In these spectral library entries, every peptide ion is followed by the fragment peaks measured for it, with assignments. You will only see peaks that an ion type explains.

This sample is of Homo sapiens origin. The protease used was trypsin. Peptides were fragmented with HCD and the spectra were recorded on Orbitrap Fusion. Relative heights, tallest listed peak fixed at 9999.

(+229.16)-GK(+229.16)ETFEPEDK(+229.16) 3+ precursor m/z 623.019
[230.1697, 9999] cleaved tag;[359.2004, 1100] y4++;[376.2748, 6310] y1;[387.2480, 2225] b3++;[437.7726, 1956] b4++;[491.3008, 2304] y2
[511.3058, 2338] b5++;[575.8280, 5909] b6++;[617.0137, 1003] precursor-H2O+++;[620.3439, 1747] y3;[717.3967, 8452] y4;[746.3857, 1778] b9++
[846.4414, 1810] y5;[993.5147, 2193] y6;[1021.5992, 692] b5;[1150.6501, 1644] b6
Assignment confidence: 99%

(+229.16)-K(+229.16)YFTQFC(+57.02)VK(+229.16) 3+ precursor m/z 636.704
[120.0799, 2185] imm F;[136.0752, 1539] imm Y;[230.1695, 9999] cleaved tag;[294.2170, 1536] b1++;[375.7491, 1143] b2++;[376.2750, 7569] y1
[449.2840, 2042] b3++;[475.3402, 1566] y2;[499.8057, 2269] b4++;[563.8347, 2438] b5++;[782.4370, 1757] y4;[1011.5417, 1056] y6
Assignment confidence: 99%

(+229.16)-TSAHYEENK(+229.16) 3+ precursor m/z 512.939
[136.0752, 7245] imm Y;[230.1695, 6250] cleaved tag;[313.6757, 5165] b4++;[376.2749, 4180] y1;[418.2498, 2198] b2;[461.2957, 1722] a3
[489.2854, 9999] b3;[598.3467, 1599] a4;[601.3457, 1510] y3-H2O;[619.3598, 2816] y3;[626.3442, 2754] b4;[730.3861, 771] y4-H2O
[748.4039, 2270] y4;[911.4701, 1328] y5
Assignment confidence: 99%

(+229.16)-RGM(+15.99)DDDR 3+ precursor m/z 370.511
[158.0920, 812] y1-NH3;[175.1187, 5927] y1;[193.6389, 515] b1++;[230.1699, 869] cleaved tag;[273.1173, 571] y2-NH3;[290.1453, 5600] y2
[349.1781, 9999] precursor-CH4SO+++;[405.1708, 1675] y3;[426.2657, 2291] b2-NH3;[520.2006, 1715] y4;[660.2619, 425] y6-CH4SO
Assignment confidence: 99%

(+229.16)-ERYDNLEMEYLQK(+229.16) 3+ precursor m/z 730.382
[136.0755, 5707] imm Y;[230.1696, 6503] cleaved tag;[261.0909, 1045] internal EM;[376.2754, 6825] y1;[397.2045, 8110] b4++;[454.2262, 3818] b5++
[487.3085, 2588] y2-NH3;[504.3339, 8959] y2;[510.7682, 1511] b6++;[575.2897, 9999] b7++;[617.4196, 4409] y3;[640.8096, 3681] b8++
[705.3306, 6528] b9++;[776.3802, 1127] b4-NH3;[780.4801, 3315] y4;[786.8649, 1557] b10++;[793.3962, 1546] b4;[890.4166, 1870] b5-NH3
[907.4468, 1665] b5;[909.5193, 1904] y5;[1040.5538, 1387] y6;[1121.5720, 1045] a7;[1132.5431, 1416] b7-NH3;[1149.5750, 2407] b7
[1381.6586, 1178] a9;[1409.6595, 2529] b9
Assignment confidence: 98%